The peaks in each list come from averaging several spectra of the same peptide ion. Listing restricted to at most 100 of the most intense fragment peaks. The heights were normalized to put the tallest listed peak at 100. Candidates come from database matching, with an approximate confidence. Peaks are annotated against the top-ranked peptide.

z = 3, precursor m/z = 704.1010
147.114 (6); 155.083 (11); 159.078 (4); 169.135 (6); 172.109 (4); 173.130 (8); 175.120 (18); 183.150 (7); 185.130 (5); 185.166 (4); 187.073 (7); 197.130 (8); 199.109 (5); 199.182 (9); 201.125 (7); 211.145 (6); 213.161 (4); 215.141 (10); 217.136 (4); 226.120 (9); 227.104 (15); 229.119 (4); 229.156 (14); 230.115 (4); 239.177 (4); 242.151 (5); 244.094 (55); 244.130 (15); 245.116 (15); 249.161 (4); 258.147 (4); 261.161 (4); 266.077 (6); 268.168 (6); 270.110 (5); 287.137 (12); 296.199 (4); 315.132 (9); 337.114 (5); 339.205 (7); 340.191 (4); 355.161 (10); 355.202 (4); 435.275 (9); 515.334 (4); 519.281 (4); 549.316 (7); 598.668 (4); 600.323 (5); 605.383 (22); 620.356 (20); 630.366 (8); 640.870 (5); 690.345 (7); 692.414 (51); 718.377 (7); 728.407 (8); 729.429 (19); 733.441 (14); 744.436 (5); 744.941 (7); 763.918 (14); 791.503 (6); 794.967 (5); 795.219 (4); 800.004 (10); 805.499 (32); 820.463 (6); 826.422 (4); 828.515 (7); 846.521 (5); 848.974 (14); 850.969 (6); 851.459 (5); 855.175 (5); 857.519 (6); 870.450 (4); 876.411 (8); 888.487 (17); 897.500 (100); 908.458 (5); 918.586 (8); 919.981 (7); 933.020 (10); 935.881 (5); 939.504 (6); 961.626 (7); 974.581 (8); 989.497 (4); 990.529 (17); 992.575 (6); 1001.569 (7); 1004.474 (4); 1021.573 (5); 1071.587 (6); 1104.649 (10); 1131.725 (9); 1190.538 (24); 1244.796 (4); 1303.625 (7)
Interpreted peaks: 147.11 y1; 791.50 y7; 961.63 y9; 1131.73 y11; 1244.80 y12; 800.00 y15²⁺; 857.52 y16²⁺
Suggested sequence: VALLDPEKIGLGLTAFVLIK
Confidence: highly likely, 90%
Also possible: nothing close
Mods: none
Calculated monoisotopic mass: 2109.2813 Da
Share of listed intensity explained: 5%
Protein: DNA-binding transcriptional activator DecR (decR, P0ACJ5)
Location: 52-71

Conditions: The sample material stems from Escherichia coli. Ions fragmented via HCD.